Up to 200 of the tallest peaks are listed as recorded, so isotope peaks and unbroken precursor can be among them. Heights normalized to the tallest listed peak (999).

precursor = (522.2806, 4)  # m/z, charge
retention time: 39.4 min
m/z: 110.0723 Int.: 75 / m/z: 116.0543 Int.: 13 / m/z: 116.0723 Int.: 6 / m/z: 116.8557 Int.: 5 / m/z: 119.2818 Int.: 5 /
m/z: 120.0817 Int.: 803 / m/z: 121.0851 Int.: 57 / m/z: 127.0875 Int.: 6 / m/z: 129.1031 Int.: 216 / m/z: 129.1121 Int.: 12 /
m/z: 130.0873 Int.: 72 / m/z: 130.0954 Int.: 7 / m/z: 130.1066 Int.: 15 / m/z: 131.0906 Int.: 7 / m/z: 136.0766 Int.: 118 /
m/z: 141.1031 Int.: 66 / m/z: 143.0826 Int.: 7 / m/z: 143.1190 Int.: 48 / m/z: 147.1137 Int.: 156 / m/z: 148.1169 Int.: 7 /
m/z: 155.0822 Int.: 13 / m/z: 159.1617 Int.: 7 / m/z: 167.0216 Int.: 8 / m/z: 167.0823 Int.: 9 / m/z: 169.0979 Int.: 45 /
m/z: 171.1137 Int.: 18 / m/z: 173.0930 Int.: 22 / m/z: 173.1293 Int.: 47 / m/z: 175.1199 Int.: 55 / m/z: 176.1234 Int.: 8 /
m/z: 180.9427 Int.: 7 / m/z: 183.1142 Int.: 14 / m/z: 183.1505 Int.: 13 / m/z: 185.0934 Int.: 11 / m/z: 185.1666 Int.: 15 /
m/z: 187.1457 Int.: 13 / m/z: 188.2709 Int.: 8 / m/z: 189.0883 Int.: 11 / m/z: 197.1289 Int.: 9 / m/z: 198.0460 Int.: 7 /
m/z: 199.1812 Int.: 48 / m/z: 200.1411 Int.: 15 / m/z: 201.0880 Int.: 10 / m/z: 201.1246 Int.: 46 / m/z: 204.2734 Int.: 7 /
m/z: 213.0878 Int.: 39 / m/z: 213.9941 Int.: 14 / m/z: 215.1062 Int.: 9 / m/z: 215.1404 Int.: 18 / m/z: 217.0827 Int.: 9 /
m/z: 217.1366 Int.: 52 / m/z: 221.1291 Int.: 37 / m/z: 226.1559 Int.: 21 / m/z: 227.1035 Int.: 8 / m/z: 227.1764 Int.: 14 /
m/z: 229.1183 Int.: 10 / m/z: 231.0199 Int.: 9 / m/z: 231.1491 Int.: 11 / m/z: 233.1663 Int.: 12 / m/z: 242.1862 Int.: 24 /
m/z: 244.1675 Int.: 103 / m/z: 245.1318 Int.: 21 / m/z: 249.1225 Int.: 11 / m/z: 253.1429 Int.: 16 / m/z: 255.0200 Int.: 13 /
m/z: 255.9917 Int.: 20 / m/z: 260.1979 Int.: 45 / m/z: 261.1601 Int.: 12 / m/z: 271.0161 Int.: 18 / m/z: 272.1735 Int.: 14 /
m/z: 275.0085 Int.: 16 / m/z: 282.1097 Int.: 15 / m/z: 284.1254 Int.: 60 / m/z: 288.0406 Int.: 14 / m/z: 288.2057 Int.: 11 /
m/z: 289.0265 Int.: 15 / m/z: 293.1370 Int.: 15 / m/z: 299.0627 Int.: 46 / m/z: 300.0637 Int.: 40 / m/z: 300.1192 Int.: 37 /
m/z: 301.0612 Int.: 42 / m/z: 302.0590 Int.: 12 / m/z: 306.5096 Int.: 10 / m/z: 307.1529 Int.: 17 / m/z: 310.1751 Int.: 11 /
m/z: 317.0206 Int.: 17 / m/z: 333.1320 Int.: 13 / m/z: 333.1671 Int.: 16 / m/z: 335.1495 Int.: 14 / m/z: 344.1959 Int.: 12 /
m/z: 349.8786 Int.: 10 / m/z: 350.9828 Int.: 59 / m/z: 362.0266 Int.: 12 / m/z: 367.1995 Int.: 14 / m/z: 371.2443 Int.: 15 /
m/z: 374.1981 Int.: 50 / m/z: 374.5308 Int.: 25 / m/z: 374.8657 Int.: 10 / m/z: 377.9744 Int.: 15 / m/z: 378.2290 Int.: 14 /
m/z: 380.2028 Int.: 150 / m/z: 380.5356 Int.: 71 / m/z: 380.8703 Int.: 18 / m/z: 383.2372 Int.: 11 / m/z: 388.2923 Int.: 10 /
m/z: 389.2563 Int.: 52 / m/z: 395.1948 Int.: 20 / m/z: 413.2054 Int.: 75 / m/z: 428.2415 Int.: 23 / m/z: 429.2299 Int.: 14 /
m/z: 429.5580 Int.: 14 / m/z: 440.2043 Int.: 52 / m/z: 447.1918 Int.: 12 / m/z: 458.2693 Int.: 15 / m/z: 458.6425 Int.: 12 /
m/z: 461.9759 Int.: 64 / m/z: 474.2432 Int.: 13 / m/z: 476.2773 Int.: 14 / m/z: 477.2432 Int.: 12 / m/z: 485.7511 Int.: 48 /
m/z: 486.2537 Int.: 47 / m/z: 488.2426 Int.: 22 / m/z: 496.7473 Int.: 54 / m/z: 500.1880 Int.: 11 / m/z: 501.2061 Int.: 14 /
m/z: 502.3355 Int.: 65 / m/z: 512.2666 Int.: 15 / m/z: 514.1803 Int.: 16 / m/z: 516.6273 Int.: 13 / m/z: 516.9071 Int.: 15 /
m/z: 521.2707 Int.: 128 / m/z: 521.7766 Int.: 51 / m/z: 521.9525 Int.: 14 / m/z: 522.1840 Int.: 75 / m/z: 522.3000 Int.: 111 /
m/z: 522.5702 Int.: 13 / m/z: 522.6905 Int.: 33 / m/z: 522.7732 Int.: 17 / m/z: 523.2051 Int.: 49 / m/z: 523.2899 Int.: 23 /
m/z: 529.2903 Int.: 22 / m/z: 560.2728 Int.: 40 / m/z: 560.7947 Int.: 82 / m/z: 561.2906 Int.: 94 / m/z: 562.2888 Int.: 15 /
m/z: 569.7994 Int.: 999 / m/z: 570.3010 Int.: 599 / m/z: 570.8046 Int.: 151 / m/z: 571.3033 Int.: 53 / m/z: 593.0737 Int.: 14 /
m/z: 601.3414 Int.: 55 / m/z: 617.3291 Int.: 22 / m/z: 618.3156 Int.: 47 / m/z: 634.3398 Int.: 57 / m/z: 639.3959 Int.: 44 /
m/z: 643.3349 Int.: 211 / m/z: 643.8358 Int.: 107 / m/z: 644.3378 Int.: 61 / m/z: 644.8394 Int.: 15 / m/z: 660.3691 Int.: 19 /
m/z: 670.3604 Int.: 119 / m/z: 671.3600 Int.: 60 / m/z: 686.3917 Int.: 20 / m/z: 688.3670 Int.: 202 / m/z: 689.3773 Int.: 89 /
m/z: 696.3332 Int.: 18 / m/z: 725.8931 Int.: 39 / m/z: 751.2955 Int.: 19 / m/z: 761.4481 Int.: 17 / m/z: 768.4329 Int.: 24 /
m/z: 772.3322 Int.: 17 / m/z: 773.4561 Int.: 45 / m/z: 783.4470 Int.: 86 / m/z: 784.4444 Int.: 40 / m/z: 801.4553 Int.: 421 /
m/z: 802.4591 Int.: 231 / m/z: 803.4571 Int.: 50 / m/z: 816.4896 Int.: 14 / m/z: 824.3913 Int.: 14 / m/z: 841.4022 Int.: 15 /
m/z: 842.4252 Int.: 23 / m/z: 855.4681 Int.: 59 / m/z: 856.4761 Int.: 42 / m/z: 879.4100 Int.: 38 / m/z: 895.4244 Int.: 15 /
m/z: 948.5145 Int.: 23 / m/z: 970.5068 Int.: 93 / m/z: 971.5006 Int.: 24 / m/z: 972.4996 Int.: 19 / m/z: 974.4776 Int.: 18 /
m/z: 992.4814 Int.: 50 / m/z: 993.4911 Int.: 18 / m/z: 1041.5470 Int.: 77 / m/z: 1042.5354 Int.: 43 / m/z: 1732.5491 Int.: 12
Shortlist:
1. KLFPDSLFPADSEHNKLK 99%
Formula: C96H148N24O28 | Explained intensity: 70% | Bond coverage: 15 of 17
Peak identities:
147.1137,y1+
260.1979,y2+
388.2923,y3+
502.3355,y4+
639.3959,y5+
768.4329,y6+
855.4681,y7+
428.2415,y7++
970.5068,y8+
485.7511,y8++
1041.5470,y9+
569.7994,y10++
380.2028,y10+++
643.3349,y11++
429.2299,y11+++
242.1862,b2+
389.2563,b3+
601.3414,b5+
688.3670,b6+
801.4553,b7+
948.5145,b8+
129.1031,y1-H2O+
130.0873,y1-NH3+
477.2432,y8-NH3++
512.2666,y9-H2O++
560.7947,y10-H2O++
561.2906,y10-NH3++
634.3398,y11-H2O++
371.2443,b3-H2O+
670.3604,b6-H2O+
783.4470,b7-H2O+
841.4022,b15-NH3++
773.4561,a7+
141.1031,int(PA-CO)
169.0979,int(PA)
173.1293,int(SL-CO)
183.1142,int(SL-H2O)
185.0934,int(PD-CO)
189.0883,int(SE-CO)
201.1246,int(SL)
213.0878,int(PD)
217.0827,int(SE)
217.1366,int(FP-CO)
233.1663,int(LF-CO)
245.1318,int(FP)
261.1601,int(LF)
282.1097,int(PDS-H2O)
284.1254,int(PAD)
300.1192,int(PDS)
413.2054,int(PDSL)
447.1918,int(FPDS)
560.2728,int(PDSLF)
110.0723,immonium H
120.0817,immonium F
121.0851,immonium F 13C
131.0906,y1-NH3+ 13C
148.1169,y1+ 13C
380.5356,y10+++ 13C
380.8703,y10+++ 13C2
486.2537,y8++ 13C
570.3010,y10++ 13C
570.8046,y10++ 13C2
571.3033,y10++ 13C3
643.8358,y11++ 13C
644.3378,y11++ 13C2
644.8394,y11++ 13C3
671.3600,b6-H2O+ 13C
784.4444,b7-H2O+ 13C
802.4591,b7+ 13C
803.4571,b7+ 13C2
856.4761,y7+ 13C

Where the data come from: The sample analysed here came from Homo sapiens. Fragmentation | HCD.